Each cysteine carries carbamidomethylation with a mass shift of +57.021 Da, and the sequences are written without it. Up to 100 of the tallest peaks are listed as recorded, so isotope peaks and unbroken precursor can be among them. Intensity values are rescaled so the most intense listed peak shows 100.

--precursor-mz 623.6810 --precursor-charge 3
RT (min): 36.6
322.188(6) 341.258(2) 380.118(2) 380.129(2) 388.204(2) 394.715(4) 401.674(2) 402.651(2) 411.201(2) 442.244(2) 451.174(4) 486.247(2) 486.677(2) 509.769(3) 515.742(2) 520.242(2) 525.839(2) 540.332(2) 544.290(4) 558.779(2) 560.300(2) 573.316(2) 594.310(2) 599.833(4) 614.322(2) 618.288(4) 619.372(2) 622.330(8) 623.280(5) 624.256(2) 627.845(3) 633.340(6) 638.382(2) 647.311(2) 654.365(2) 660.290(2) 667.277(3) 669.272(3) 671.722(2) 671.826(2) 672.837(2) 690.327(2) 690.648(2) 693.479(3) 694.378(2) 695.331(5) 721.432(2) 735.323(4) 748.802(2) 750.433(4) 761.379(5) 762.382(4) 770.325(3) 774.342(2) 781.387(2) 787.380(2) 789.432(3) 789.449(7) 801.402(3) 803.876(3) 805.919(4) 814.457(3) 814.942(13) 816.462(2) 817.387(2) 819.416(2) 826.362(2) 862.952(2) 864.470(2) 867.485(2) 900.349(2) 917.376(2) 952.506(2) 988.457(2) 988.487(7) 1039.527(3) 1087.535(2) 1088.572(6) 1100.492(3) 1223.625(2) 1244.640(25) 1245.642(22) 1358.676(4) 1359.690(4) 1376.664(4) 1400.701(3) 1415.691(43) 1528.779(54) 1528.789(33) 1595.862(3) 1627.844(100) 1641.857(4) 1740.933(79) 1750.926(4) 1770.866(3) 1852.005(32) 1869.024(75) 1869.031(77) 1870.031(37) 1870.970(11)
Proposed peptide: KLVLGDRVPEEVEMVR [0.95]
Mass error: +1.2 ppm; Bond coverage: 9 of 15; Stretches of unproven order: D6-R7, P9-E11, V12-M14, V15-R16
Annotation:
- y5, 633.34
- y8, 988.49
- y9, 1087.54
- y11, 1358.68
- y12, 1415.69
- y13, 1528.78
- y14, 1627.84
- y15, 1740.93
- b3, 341.26
- b14, 1595.86
- y3-NH3, 388.20
- y14-NH3++, 805.92
- b14-H2O++, 789.43
- precursor, 1869.03
- int. LGDR, 442.24
- y11 isotope, 1359.69
- precursor isotope, 1870.03

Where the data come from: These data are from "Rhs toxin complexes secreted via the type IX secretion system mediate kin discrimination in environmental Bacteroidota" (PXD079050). The sample was prepared from Chryseobacterium nematophagum. Overnight culture supernatants were filtered and proteins precipitated with TCA, then digested with trypsin by FASP. Peptides were run by nanoLC on a C18 Aurora column coupled to a timsTOF HT in DDA-PASEF mode. Recorded for this sample: material: culture supernatant (secreted proteins); time: overnight culture; extract: TCA precipitation. Protein cleavage by trypsin. Instrument = timsTOF HT.